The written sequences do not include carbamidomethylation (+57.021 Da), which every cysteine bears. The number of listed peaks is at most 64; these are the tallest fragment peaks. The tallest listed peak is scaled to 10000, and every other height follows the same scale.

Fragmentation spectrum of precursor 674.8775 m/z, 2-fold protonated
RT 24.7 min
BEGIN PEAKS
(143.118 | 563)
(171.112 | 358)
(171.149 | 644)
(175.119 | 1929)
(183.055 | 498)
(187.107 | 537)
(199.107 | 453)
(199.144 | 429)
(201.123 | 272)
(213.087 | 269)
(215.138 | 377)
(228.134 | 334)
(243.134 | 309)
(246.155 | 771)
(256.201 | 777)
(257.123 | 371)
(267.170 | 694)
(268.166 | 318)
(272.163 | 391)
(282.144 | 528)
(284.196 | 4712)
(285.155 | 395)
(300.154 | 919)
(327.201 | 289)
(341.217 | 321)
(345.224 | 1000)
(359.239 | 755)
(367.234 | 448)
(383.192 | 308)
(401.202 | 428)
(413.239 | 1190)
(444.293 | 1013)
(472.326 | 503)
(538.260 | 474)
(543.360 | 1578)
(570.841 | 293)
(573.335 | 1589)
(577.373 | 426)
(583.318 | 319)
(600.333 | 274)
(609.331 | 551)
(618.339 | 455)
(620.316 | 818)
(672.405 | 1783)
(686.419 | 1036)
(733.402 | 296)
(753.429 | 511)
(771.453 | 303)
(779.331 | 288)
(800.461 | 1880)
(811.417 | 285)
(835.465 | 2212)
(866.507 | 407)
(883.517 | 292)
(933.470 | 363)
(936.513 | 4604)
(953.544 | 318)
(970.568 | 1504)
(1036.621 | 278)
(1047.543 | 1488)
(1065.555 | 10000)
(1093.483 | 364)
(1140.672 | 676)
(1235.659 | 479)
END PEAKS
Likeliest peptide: LK[+42.0106]ETYEALLAR
Est. probability: 50%
Also possible: [+42.0106]-LKETYEALLAR, probability 45%
Too few site-determining ions to place the modification firmly.
Source protein: Structural maintenance of chromosomes protein 2 (SMC2, O95347); Location: 492-502; Taxon: Homo sapiens; Measured neutral mass: 1347.740 Da
Peak annotations under the best match:
175.119	y1 +R
246.155	y2 +A
359.239	y3 +L
472.326	y4 +L
543.360	y5 +A
672.405	y6 +E
835.465	y7 +Y
936.513	y8 +T
1065.555	y9 +E
1235.659	y10 +K[+42.0106]
618.339	y10++
284.196	b2 +LK[+42.0106]
413.239	b3 +E
1047.543	y9-H2O
609.331	y10-H2O++
267.170	b2-NH3
256.201	a2
282.144	int K[+42.0106]E-H2O
300.154	int K[+42.0106]E
383.192	int K[+42.0106]ET-H2O
401.202	int K[+42.0106]ET
143.118	K(ac) immonium

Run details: Species sampled: Homo sapiens. Recorded for this sample: run type: fraction series; strain: Jurkat; material: cell lysate; extract: ubiquitinated peptides (COFRADIC enrichment); method: Q Exactive. The protein sample was treated with trypsin for digestion. The fragments were produced by HCD.